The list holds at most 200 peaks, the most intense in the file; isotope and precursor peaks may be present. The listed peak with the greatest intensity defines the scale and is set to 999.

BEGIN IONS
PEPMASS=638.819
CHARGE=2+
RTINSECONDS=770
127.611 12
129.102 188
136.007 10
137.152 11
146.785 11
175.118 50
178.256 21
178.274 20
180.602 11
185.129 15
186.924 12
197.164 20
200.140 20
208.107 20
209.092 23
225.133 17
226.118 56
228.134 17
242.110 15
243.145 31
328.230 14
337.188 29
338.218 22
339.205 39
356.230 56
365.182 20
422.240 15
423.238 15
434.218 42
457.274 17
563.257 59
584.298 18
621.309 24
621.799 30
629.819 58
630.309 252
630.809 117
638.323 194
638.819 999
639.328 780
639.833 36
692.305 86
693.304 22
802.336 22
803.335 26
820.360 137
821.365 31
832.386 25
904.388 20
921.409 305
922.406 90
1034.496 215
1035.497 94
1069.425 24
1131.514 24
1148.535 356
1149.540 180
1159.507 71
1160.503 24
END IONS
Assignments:
y1 +R	175.118
y3 +MQ	434.218
y4 +E	563.257
y5 +E	692.305
y6 +Q	820.360
y7 +T	921.409
y8 +L	1034.496
y9 +N	1148.535
b2 +KN	243.145
b3 +L	356.230
b4 +T	457.274
y6-NH3	803.335
y7-NH3	904.388
y9-NH3	1131.514
b2-H2O	225.133
b2-NH3	226.118
b3-H2O	338.218
b3-NH3	339.205
a3	328.230
precursor-H2O(2+)	629.819
precursor-NH3(2+)	630.309
precursor(2+)	638.819
NL-CO internal	200.140
NL internal	228.134
precursor-NH3(2+) iso1	630.809
y5 iso1	693.304
y6 iso1	821.365
y7 iso1	922.406
y8 iso1	1035.497
y9 iso1	1149.540
Sequences that fit:
* KNLTQEEMQR (99%)
Modified residues: none
Monoisotopic mass: 1275.6241 Da
Share of listed intensity explained: 67%
Bond coverage: 8 of 9
Protein match: Eukaryotic translation initiation factor 3 subunit A (Eif3a, P23116)
Protein positions: 308-317
Measured neutral mass: 1275.623 Da
Residues whose order the peaks leave open: M8-Q9

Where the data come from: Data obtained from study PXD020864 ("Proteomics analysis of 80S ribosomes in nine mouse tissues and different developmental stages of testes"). Sample organism: Mus musculus. Recorded for this sample: material: testis; time: 4 weeks postnatal; extract: 80S ribosome (monosome) proteins. The peptides result from digestion with trypsin. Spectra were recorded on Orbitrap Fusion Lumos using HCD fragmentation.